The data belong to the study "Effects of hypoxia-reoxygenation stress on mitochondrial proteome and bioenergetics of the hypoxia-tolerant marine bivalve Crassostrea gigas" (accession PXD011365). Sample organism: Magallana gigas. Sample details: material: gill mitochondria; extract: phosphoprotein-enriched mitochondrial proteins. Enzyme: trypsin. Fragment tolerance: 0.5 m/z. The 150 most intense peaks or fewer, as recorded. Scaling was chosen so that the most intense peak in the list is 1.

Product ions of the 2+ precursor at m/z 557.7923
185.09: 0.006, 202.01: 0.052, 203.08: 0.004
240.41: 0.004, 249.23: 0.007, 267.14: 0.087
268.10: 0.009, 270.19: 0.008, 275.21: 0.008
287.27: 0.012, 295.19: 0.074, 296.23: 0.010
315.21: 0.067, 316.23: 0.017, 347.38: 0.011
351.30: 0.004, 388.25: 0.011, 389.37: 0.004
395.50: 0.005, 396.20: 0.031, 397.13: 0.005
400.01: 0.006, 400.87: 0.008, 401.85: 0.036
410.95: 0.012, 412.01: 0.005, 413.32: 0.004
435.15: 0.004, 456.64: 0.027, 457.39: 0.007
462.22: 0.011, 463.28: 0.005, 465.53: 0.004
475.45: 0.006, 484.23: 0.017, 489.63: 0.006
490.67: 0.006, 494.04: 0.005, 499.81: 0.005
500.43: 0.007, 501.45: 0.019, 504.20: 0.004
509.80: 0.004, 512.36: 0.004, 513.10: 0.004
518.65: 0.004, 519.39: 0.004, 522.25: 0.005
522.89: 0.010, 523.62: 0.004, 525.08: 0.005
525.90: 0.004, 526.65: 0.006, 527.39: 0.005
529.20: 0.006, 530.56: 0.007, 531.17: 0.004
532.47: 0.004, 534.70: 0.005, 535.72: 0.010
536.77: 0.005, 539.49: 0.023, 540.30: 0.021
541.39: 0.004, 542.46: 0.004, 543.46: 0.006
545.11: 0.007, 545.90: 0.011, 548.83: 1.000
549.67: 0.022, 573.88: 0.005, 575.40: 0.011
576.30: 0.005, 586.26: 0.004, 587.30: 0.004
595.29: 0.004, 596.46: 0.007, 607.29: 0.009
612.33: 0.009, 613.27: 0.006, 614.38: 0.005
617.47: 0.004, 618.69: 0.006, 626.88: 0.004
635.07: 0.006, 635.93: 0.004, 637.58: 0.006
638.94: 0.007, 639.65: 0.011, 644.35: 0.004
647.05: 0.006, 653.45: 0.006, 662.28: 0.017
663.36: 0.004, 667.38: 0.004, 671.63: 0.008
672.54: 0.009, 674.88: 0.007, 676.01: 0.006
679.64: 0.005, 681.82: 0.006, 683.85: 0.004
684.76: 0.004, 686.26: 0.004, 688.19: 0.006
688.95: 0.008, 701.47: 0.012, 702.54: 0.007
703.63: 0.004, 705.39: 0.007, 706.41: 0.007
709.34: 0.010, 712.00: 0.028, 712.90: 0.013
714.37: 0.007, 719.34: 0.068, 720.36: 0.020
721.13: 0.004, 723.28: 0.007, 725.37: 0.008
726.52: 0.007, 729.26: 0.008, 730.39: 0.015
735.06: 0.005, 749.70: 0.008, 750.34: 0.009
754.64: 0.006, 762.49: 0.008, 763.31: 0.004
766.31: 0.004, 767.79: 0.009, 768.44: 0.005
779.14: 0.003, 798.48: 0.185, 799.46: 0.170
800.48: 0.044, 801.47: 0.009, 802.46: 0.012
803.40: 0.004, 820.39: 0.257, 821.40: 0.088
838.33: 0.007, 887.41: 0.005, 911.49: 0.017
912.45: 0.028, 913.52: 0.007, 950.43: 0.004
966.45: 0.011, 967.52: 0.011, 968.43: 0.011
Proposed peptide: FFTGSIDSLK
ID confidence: 99%
Modified residues: none; Theoretical neutral mass: 1113.5706 Da; Precursor mass error: -0.5 ppm; Matched intensity: 52%; Cleavages seen: 2 of 9; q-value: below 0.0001; Neutral mass: 1113.570 Da; Residues the ladder does not order: G4-K10
Marked peaks:
m/z 267.14: a2
m/z 295.19: b2
m/z 396.20: b3
m/z 397.13: b3+i
m/z 401.85: y8-H2O²⁺
m/z 548.83: precursor-H2O²⁺
m/z 719.34: y7
m/z 720.36: y7+i
m/z 820.39: y8
m/z 821.40: y8+i